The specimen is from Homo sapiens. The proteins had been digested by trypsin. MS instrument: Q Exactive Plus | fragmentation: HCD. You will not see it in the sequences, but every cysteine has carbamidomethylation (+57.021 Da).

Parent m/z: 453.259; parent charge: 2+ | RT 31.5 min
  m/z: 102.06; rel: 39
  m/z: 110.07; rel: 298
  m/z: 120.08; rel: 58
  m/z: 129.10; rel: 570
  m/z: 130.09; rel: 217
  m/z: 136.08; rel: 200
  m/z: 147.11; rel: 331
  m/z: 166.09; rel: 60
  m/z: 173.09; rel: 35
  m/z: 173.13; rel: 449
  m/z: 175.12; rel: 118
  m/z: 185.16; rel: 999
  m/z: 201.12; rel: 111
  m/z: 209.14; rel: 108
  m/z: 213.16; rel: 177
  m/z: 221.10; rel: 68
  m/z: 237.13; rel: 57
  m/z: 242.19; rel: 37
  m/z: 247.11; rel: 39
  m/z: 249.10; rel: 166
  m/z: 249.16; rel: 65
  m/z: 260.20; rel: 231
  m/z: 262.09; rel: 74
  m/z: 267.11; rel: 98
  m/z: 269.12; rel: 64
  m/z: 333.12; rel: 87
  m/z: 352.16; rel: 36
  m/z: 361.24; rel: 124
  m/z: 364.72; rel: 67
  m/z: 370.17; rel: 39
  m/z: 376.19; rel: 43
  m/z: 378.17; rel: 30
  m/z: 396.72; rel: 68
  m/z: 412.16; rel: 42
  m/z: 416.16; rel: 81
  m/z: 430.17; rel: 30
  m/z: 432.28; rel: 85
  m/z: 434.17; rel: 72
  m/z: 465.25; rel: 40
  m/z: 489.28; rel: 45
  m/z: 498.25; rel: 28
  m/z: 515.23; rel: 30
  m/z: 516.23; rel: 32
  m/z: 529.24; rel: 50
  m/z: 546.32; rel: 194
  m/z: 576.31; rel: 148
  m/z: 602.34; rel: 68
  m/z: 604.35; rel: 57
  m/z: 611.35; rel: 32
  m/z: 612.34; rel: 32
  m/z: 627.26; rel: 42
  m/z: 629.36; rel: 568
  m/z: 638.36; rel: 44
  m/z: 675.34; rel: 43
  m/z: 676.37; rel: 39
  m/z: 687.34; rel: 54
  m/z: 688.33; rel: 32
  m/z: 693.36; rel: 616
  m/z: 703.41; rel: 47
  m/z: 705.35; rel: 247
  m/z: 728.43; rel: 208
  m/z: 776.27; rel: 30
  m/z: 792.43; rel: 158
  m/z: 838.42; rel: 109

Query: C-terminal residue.
Lysine (K).

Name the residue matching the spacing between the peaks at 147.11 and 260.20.
That is a gap of 113.09, so it matches leucine or isoleucine (L/I) (residue mass 113.08).

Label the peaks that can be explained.
185.16,a2
693.36,y6
129.10,y1-H2O
629.36,y6-CH4SO
147.11,y1
260.20,y2
130.09,y1-NH3
728.43,y7-CH4SO
546.32,y5
213.16,b2
792.43,y7
361.24,y3
333.12,internal M[Oxidation]NA
432.28,y4
434.17,internal M[Oxidation]NAT
396.72,y7++
364.72,y7-CH4SO++
675.34,y6-H2O
242.19,y2-H2O

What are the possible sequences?
LVM[Oxidation]NATLK (99%)

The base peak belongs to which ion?
The peak at m/z 185.16 is the ion a2, which here means the first 2 residues (LV), charge 1+, minus CO.

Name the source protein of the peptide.
Endosome/lysosome-associated apoptosis and autophagy regulator 1 (ELAPOR1, Q6UXG2), residues 944 to 951.

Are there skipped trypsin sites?
No site was missed.